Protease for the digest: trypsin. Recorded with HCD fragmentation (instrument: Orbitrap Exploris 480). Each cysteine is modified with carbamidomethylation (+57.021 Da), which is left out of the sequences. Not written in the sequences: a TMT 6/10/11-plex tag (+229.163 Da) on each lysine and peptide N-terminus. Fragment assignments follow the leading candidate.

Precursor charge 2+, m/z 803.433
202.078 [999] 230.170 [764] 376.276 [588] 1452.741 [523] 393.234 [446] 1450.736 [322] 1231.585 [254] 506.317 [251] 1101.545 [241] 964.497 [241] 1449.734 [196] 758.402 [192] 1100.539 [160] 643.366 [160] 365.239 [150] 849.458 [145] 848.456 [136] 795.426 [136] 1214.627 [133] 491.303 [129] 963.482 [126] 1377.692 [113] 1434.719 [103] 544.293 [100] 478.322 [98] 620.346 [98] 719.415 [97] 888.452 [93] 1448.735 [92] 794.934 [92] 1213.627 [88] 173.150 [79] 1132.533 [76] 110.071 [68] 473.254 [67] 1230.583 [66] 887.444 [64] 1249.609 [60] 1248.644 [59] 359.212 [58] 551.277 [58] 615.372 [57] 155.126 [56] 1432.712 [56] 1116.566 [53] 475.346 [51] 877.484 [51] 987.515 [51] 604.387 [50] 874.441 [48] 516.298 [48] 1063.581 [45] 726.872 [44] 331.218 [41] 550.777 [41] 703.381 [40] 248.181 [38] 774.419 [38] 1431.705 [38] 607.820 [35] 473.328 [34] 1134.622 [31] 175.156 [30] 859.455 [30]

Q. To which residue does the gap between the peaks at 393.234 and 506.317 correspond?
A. That is a gap of 113.083, so it matches leucine or isoleucine (L/I) (residue mass 113.084).

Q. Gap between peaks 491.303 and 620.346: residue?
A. Measured gap 129.043 versus residue mass 129.043: a match to glutamate (E).

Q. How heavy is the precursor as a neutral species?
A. M = (m/z − 1.00728) × 2 = 1604.851 Da.

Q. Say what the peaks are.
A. 376.276 = y1+ +K, 491.303 = y2+ +D, 620.346 = y3+ +E, 719.415 = y4+ +V, 848.456 = y5+ +E, 963.482 = y6+ +D, 1100.539 = y7+ +H, 550.777 = y7++, 1213.627 = y8+ +I, 393.234 = b1+ +Y, 506.317 = b2+ +I, 758.402 = b4+ +HD, 887.444 = b5+ +E, 1230.583 = b8+ +VED, 365.239 = a1+, 478.322 = a2+, 859.455 = a5+, 110.071 = Imm-H, 230.170 = intact tag, 849.458 = y5+ iso1

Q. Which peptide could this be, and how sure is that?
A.
1. YIHDEVEDK: 0.99

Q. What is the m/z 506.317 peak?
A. The identity of the m/z 506.317 peak is b2+: the first 2 residues (YI), charge 1+.